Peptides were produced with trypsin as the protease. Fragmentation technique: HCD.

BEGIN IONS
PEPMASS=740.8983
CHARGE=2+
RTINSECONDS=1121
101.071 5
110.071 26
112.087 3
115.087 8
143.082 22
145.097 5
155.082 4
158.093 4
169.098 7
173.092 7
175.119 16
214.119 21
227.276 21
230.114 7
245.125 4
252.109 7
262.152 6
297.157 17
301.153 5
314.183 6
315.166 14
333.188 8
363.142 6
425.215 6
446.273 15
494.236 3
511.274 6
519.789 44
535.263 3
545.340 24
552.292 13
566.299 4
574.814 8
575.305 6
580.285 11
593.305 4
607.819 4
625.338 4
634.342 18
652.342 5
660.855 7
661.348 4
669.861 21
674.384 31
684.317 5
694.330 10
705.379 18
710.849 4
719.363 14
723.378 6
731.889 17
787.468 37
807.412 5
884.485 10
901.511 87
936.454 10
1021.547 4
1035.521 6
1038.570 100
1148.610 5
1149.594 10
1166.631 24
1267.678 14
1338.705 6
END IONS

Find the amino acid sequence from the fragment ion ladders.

The precursor sits at m/z 740.8983 with charge 2+, so the neutral mass is 1479.782 Da.

y ions in order from the C-terminus, measured from water plus a proton (19.018):
y1 175.119: +156.101 = R
y2 262.152: +87.033 = S
y3 333.188: +71.036 = A
y4 446.273: +113.085 = L/I
y5 545.340: +99.067 = V
y6 674.384: +129.044 = E
y7 787.468: +113.084 = L/I
y8 901.511: +114.043 = N
y9 1038.570: +137.059 = H
y10 1166.631: +128.061 = Q
y11 1267.678: +101.047 = T
y12 1338.705: +71.027 = A
Beyond the last y ion, up to the whole peptide (MH+): 142.08 = maybe A + A

The b series goes from the N-terminus, and its starting value is a proton (1.007):
b2 143.082: +142.075 = maybe A + A
b3 214.119: +71.037 = A
b4 315.166: +101.047 = T
b6 580.285: +265.119 = maybe H + Q; order not shown
b7 694.330: +114.045 = N
b8 807.412: +113.082 = L/I
b9 936.454: +129.042 = E
b10 1035.521: +99.067 = V
b11 1148.610: +113.089 = L/I
Between the last b ion and the whole peptide (MH+ - H2O): 314.17 = maybe K + W; order not shown

From these steps alone: <gap 142.075>ATQHNLEVLASR. Mass does not tell L from I, so L stands for either.

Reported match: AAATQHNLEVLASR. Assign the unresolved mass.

The gap of 142.075 is AA, calculated 142.074.
Its calculated mass is 1479.779 Da, and the precursor gives 1479.782.

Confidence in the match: 0.99
Assigned peaks: y(9) at 1038.57; y(8) at 901.51; y(9)++ at 519.79; y(7) at 787.47; y(6) at 674.38; imm(H) at 110.07; y(10) at 1166.63; y(5) at 545.34; b(2) at 143.08; y(12)++ at 669.86; b(3) at 214.12; y(13)++ at 705.38; y(11)++ at 634.34; b(4)-H2O at 297.16; precursor-H2O++ at 731.89; y(1) at 175.12; y(4) at 446.27; b(4) at 315.17; y(11) at 1267.68; a(6) at 552.29; b(6) at 580.29; y(8)-NH3 at 884.49; b(9) at 936.45; b(7) at 694.33; y(10)-NH3 at 1149.59; a(2) at 115.09; y(3) at 333.19; AT internal at 173.09; y(12)-H2O++ at 660.86; HN internal at 252.11; TQ internal at 230.11; y(12) at 1338.71; b(10) at 1035.52; y(9)-NH3++ at 511.27; b(5)-H2O at 425.22; y(2) at 262.15; y(10)-NH3++ at 575.31; b(11) at 1148.61; b(8) at 807.41; imm(Q) at 101.07; AT-CO internal at 145.10; ATQ internal at 301.15; AT-H2O internal at 155.08; y(12)-NH3++ at 661.35; y(9)-NH3 at 1021.55; y(11)-H2O++ at 625.34; y(1)-NH3 at 158.09; y(2)-NH3 at 245.13; b(11)-NH3++ at 566.30; HNLE internal at 494.24; imm(R-NH3) at 112.09